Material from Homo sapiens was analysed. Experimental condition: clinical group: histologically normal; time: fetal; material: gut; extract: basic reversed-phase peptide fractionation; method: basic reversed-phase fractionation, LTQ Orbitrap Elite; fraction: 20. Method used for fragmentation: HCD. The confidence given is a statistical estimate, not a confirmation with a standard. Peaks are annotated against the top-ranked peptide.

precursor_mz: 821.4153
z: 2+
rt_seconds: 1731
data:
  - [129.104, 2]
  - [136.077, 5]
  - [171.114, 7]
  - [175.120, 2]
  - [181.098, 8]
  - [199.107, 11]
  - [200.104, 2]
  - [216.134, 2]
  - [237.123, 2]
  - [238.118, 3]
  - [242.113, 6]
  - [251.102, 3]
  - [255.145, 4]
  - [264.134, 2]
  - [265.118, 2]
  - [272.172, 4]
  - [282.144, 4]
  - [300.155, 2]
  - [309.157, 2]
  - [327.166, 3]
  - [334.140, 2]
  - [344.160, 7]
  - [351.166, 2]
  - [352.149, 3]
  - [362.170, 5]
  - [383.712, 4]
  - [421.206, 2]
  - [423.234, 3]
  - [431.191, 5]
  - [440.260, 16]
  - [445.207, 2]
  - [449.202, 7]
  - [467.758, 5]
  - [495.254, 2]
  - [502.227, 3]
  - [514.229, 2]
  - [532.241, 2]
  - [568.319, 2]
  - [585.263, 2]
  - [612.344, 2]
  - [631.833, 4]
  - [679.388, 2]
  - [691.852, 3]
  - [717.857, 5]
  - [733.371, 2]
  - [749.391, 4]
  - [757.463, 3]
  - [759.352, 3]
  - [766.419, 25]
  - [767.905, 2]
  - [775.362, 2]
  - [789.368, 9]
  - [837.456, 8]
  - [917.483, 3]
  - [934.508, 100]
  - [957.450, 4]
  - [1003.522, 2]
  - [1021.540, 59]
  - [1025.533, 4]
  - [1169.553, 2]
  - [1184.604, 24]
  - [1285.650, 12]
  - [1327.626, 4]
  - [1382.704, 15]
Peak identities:
  136.077 immonium Y
  171.114 int(TP-CO)
  175.120 y1
  181.098 int(TP-H2O)
  199.107 int(TP)
  237.123 int(TY-CO)
  242.113 b3-H2O
  251.102 int(YS)
  255.145 y2-NH3
  265.118 int(TY)
  272.172 y2
  282.144 int(TPT-H2O)
  300.155 int(TPT)
  309.157 int(PTQ-H2O)
  327.166 int(PTQ)
  334.140 int(TYS-H2O)
  344.160 int(PTY-H2O)
  352.149 int(TYS)
  362.170 int(PTY)
  423.234 y4-NH3
  440.260 y4
  449.202 int(PTYS)
  467.758 y9++
  495.254 int(PAPTQ)
  568.319 y5
  691.852 y13++
  733.371 y14-H2O++
  749.391 y7-NH3
  766.419 y7
  837.456 y8
  917.483 y9-NH3
  934.508 y9
  1003.522 y10-H2O
  1021.540 y10
  1184.604 y11
  1285.650 y12
  1382.704 y13
Match: ASTPTYSPAPTQPAPR 99%
Modifications: none | Formula: C72H112N20O24 | Calculated mass: 1640.8158 Da | Mass error: +0.1 ppm | Matched intensity: 82% | Cleavages seen: 11 of 15 | Source protein: Coiled-coil and C2 domain-containing protein 1A (CC2D1A, Q6P1N0) | Location: 202-217 | Protein's organism: Homo sapiens | Stretches of unproven order: A1-T3, P10-T11, P13-A14